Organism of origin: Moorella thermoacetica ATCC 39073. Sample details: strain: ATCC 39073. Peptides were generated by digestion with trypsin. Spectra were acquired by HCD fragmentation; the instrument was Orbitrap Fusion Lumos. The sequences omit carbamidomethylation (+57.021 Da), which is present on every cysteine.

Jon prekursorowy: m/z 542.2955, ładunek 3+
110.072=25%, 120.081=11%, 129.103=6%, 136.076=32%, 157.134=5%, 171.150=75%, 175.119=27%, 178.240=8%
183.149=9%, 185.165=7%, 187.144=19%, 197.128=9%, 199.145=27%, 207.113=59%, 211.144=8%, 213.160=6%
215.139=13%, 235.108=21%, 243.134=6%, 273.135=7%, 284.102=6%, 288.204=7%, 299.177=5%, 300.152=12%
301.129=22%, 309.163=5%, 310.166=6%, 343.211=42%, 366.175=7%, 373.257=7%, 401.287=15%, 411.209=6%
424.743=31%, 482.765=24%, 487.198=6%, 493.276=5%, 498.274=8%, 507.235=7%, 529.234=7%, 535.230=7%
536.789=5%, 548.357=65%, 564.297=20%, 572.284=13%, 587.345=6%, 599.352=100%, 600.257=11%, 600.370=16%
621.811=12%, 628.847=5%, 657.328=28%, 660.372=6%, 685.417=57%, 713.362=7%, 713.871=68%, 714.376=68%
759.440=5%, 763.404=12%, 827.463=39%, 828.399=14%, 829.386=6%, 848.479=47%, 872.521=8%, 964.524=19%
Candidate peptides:
1. VVLADYHLDPEVVR (99%)
Formula: C74H117N19O22
Calculated monoisotopic mass: 1623.8621 Da
Bond coverage: 11 of 13
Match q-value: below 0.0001
Explained peaks:
110.072,imm(H)
136.076,imm(Y)
171.150,a_2
175.119,y_1
185.165,int(VL-CO)
199.145,b_2
213.160,int(VL)
273.135,int(YH-CO)
301.129,int(YH)
366.175,int(HLD)
373.257,y_3
482.765,y_8²⁺
487.198,int(ADYH)
564.297,y_9²⁺
599.352,y_5
621.811,y_10²⁺
657.328,y_11²⁺
713.871,y_12²⁺
714.376,y_6
763.404,y_13²⁺
827.463,y_7
964.524,y_8